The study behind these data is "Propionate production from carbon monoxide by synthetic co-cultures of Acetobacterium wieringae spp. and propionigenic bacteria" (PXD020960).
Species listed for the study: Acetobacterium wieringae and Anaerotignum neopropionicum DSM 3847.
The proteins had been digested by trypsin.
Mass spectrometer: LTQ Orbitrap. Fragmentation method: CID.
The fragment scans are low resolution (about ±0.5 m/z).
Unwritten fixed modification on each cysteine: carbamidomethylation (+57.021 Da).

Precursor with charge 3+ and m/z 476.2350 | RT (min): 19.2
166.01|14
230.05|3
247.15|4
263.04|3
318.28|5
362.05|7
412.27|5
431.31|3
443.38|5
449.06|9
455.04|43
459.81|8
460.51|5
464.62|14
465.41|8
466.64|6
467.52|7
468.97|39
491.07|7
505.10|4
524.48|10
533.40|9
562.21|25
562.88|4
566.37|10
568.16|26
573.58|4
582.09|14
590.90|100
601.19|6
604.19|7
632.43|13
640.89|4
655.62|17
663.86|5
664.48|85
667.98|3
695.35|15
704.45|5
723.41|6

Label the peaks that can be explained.
mz,ion
318.28,y3
566.37,y5
695.35,y6
412.27,y7^2
468.97,y8^2
533.40,y9^2
590.90,y10^2
664.48,y11^2
247.15,b2
362.05,b3
491.07,b4
604.19,b5
431.31,b7^2
640.89,b11^2
524.48,y9-18^2

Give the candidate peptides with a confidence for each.
VM(+15.99)DELKETFGNK - high, 99%

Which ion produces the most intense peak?
m/z: 590.90 | Ion: y10^2 | Description: the last 10 residues (DELKETFGNK), charge 2+